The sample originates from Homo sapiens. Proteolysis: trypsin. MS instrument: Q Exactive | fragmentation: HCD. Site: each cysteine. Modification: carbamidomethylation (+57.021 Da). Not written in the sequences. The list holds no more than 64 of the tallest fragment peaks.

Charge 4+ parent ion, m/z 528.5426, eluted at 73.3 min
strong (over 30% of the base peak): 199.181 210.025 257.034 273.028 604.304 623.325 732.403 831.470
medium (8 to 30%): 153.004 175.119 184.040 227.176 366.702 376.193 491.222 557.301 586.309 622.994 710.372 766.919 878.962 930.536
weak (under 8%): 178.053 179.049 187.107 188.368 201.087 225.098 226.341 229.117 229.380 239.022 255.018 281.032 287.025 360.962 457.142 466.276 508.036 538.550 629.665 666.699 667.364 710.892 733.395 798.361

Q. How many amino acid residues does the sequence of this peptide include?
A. Residues: 19.

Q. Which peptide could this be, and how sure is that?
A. ILQSHISDTSVVVKLDNSR
Probability correct: 99%

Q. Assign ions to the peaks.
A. y5 604.304; y7 831.470; a2 199.181; y6 732.403; y6++ 366.702; y15+++ 557.301; y4 491.222; y8 930.536; y13++ 710.372; y14++ 766.919; y16+++ 586.309; b2 227.176; y3 376.193; y16++ 878.962; y1 175.119; y18+++ 666.699; int SV 187.107; int SH 225.098; int LD 229.117

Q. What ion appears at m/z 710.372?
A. The ion y13++ gives the peak at m/z 710.372; it corresponds to the last 13 residues (SDTSVVVKLDNSR), charge 2+.